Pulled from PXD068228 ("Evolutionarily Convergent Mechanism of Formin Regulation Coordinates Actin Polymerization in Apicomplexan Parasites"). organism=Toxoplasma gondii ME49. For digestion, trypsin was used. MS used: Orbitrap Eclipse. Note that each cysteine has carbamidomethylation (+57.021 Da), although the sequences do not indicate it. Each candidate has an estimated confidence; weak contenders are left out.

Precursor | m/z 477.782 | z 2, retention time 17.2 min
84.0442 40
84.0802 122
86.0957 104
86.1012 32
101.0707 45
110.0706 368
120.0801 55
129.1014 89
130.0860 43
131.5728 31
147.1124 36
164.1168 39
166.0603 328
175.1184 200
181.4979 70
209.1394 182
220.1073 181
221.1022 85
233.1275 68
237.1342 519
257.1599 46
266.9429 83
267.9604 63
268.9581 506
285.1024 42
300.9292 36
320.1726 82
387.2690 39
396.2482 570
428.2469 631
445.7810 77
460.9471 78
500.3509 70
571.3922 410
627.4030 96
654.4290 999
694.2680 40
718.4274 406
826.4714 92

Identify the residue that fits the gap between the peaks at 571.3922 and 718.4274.
Spacing 147.0352 -> methionine (M) with oxidation, residue mass 147.0354.

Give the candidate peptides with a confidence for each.
1. VHM[Oxidation]AIIVR - confident, 99%

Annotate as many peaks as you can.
{"86.10": "imm. L/I", "110.07": "imm. H", "175.12": "y1", "209.14": "a2", "237.13": "b2", "257.16": "y2-NH3", "285.10": "HM[Oxidation] internal", "320.17": "b3-CH4SO", "387.27": "y3", "396.25": "y7-CH4SO++", "428.25": "y7++", "445.78": "precursor-CH4SO++", "500.35": "y4", "571.39": "y5", "654.43": "y6-CH4SO", "718.43": "y6"}

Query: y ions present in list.
y1, y3, y4, y5, y6 and y7.